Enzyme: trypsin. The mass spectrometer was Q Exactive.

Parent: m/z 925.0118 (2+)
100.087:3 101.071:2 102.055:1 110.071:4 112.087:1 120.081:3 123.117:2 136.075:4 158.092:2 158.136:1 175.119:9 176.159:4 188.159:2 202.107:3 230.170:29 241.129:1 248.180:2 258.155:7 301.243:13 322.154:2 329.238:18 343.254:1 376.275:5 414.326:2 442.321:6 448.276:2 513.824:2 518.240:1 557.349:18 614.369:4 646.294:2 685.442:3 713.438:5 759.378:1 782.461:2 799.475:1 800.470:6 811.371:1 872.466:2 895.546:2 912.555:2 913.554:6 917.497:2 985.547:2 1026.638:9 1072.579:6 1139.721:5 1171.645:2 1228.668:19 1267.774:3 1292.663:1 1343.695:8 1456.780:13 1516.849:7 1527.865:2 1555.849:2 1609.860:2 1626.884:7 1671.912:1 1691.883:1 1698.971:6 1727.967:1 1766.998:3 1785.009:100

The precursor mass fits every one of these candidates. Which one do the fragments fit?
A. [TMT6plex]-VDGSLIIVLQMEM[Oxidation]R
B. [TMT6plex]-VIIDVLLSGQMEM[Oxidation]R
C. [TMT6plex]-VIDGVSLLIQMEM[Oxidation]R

Choice C ([TMT6plex]-VIDGVSLLIQMEM[Oxidation]R).

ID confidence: 0.98
Ion assignments: 101.071 is immonium Q; 102.055 is immonium E; 112.087 is immonium R-NH3; 158.092 is y1-NH3; 175.119 is y1; 230.170 is tag ion; 258.155 is y2-CH4SO; 301.243 is a1; 322.154 is y2; 329.238 is b1; 414.326 is a2; 442.321 is b2; 518.240 is y4-CH4SO; 557.349 is b3; 614.369 is b4; 646.294 is y5-CH4SO; 685.442 is a5; 713.438 is b5; 759.378 is y6-CH4SO; 782.461 is b6-H2O; 800.470 is b6; 872.466 is y7-CH4SO; 895.546 is b7-H2O; 913.554 is b7; 985.547 is y8-CH4SO; 1026.638 is b8; 1072.579 is y9-CH4SO; 1139.721 is b9; 1171.645 is y10-CH4SO; 1228.668 is y11-CH4SO; 1267.774 is b10; 1292.663 is y11; 1343.695 is y12-CH4SO; 1456.780 is y13-CH4SO; 1527.865 is b12